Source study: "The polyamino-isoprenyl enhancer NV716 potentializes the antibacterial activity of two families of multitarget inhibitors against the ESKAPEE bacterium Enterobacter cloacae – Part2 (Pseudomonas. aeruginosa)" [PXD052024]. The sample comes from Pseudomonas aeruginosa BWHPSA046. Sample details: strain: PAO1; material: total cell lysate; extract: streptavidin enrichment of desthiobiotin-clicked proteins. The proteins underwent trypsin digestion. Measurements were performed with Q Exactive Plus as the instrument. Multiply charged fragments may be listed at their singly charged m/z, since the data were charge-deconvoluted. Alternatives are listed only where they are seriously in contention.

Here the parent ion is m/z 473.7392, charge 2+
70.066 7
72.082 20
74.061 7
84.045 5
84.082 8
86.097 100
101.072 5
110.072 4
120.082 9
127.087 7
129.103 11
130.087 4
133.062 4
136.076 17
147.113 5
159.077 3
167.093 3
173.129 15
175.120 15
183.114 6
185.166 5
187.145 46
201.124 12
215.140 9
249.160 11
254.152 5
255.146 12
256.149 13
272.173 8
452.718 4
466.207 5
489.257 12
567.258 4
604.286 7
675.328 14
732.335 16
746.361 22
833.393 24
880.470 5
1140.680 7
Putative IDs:
1) LSAADWQR - high
Monoisotopic mass: 945.4668 Da | Precursor mass error: -3.1 ppm | Explained intensity: 49% | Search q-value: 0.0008 | Order not shown by the fragments: W6-Q7
Marked peaks: 175.120: y(1) | 489.257: y(3) | 604.286: y(4) | 675.328: y(5) | 746.361: y(6) | 833.393: y(7) | 201.124: b(2) | 183.114: b(2)-H2O | 254.152: b(3)-H2O | 173.129: a(2) | 159.077: SA internal | 84.045: imm Q-NH3 | 86.097: imm L/I | 101.072: imm Q